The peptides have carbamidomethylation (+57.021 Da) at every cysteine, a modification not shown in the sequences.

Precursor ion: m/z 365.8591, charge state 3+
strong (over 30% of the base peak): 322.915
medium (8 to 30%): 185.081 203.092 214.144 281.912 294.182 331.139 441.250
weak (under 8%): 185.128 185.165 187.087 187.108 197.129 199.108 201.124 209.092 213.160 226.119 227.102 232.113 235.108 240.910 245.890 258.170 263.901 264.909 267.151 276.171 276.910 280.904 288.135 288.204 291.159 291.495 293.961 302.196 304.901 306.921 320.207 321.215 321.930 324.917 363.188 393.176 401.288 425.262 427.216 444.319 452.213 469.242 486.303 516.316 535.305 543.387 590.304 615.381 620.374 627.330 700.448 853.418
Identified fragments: y2 +FK at 294.182; y3 +F at 441.250; y4 +W at 627.330; y6 +PE at 853.418; y6(2+) at 427.216; b4 at 469.242; y2-H2O at 276.171; b2-NH3 at 226.119; b4-NH3 at 452.213
Best candidate: NKPEWFFK (probable)
Elemental formula: C55H74N12O12
Theoretical neutral mass: 1094.5549 Da
Intensity explained: 12%
Backbone bonds with an ion: 4 of 7
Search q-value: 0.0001
Organism: Homo sapiens
Order not shown by the fragments: N1-K2, P3-E4, F7-K8

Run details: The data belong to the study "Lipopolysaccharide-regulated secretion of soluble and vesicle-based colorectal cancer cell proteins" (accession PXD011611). Derived from Homo sapiens. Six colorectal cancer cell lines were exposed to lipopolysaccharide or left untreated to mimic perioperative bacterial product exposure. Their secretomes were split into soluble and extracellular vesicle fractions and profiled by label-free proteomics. Conditions of this sample: health: colorectal cancer. Proteolysis: trypsin. How were the spectra acquired? On Q Exactive, using HCD.